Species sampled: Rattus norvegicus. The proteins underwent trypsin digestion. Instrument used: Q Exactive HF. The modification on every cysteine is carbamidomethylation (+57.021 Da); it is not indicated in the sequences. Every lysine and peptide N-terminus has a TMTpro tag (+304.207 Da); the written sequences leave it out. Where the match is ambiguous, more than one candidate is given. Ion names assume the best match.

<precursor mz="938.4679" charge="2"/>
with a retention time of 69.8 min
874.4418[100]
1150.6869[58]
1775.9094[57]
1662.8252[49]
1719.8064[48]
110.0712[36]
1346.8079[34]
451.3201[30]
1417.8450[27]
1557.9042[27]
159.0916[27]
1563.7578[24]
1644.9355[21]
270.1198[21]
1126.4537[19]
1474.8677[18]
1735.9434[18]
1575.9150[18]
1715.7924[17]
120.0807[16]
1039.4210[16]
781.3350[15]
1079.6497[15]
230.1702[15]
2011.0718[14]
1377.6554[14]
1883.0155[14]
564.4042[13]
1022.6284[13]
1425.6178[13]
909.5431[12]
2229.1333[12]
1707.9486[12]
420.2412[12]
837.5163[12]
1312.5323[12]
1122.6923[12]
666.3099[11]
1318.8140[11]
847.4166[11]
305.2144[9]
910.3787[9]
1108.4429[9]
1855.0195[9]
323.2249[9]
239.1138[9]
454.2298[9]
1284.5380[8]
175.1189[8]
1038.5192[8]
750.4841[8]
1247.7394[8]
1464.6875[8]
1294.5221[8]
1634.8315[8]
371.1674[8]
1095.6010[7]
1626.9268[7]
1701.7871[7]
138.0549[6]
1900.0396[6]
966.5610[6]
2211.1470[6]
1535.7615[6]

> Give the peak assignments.
y1 at 451.3201, y2 at 564.4042, y3 at 750.4841, y4 at 837.5163, y5 at 966.5610, y6 at 1095.6010, b1 at 420.2412, b3 at 666.3099, b4 at 781.3350, b5 at 910.3787, b6 at 1039.4210, b7 at 1126.4537, b8 at 1312.5323, b9 at 1425.6178, b7-H2O at 1108.4429, b8-H2O at 1294.5221, a8 at 1284.5380, W immonium at 159.0916, intact tag at 305.2144

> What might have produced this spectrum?
DMDDEESWIK, probability 0.99

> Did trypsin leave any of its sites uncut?
No.

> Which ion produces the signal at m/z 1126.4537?
Assignment for m/z 1126.4537: b7, i.e. the first 7 residues (DMDDEES), charge 1+.

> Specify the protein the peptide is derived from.
Spectrin alpha chain, non-erythrocytic 1 (Sptan1, P16086), residues 1772 to 1781 (not unique: other genes encoding it, 3).

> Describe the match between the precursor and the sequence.
Referenced to the computed m/z of 938.4681, the error is -0.3 ppm.